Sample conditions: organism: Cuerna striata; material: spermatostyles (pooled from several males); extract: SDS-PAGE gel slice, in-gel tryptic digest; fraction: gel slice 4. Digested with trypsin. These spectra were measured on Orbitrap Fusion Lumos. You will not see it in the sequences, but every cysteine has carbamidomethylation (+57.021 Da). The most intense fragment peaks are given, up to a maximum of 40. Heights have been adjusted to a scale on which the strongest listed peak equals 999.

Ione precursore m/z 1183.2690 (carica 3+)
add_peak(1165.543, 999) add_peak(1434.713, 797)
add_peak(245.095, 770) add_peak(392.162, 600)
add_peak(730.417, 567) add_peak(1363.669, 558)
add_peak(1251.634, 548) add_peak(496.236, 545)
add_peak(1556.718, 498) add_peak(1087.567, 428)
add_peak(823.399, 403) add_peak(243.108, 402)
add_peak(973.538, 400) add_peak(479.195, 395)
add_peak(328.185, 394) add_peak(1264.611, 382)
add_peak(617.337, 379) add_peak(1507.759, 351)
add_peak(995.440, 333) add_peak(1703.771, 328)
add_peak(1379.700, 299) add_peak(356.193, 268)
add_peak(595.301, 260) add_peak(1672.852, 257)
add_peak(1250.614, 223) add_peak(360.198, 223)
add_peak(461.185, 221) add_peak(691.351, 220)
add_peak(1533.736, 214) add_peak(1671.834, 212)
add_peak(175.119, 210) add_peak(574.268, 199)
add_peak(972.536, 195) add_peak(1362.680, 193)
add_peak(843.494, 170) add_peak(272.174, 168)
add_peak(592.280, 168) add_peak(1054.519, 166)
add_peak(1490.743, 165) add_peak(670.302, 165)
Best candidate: LDVLVNNAGISGSGSIENTSLQQYDEILNTNLR (very likely)
Modifications: none
Chemical formula: C150H247N43O56
Bonds covered: 8 of 32
Neutral mass: 3546.785 Da
Residues whose order the peaks leave open: L1-V3, L4-Q23, N29-L32
Matched peaks:
add_peak(1165.543, 999)(none) add_peak(1434.713, 797)(none)
add_peak(245.095, 770)(none) add_peak(392.162, 600)(none)
add_peak(730.417, 567)(y6) add_peak(1363.669, 558)(none)
add_peak(1251.634, 548)(none) add_peak(496.236, 545)(none)
add_peak(1556.718, 498)(none) add_peak(1087.567, 428)(y9)
add_peak(823.399, 403)(none) add_peak(243.108, 402)(none)
add_peak(973.538, 400)(none) add_peak(479.195, 395)(none)
add_peak(328.185, 394)(b3) add_peak(1264.611, 382)(none)
add_peak(617.337, 379)(y5) add_peak(1507.759, 351)(none)
add_peak(995.440, 333)(none) add_peak(1703.771, 328)(none)
add_peak(1379.700, 299)(none) add_peak(356.193, 268)(none)
add_peak(595.301, 260)(none) add_peak(1672.852, 257)(none)
add_peak(1250.614, 223)(y10) add_peak(360.198, 223)(none)
add_peak(461.185, 221)(none) add_peak(691.351, 220)(none)
add_peak(1533.736, 214)(none) add_peak(1671.834, 212)(none)
add_peak(175.119, 210)(y1) add_peak(574.268, 199)(none)
add_peak(972.536, 195)(y8) add_peak(1362.680, 193)(none)
add_peak(843.494, 170)(y7) add_peak(272.174, 168)(none)
add_peak(592.280, 168)(none) add_peak(1054.519, 166)(none)
add_peak(1490.743, 165)(none) add_peak(670.302, 165)(none)
Probable co-eluting peptide: LEPM(+15.99)FSLVAVVGLGDNNVGYEK, charge 2, m/z 1184.10; its peaks: y4 (496.24) | y5 (595.30) | y9 (995.44) | y11 (1165.54) | y12 (1264.61) | y13 (1363.67) | y14 (1434.71)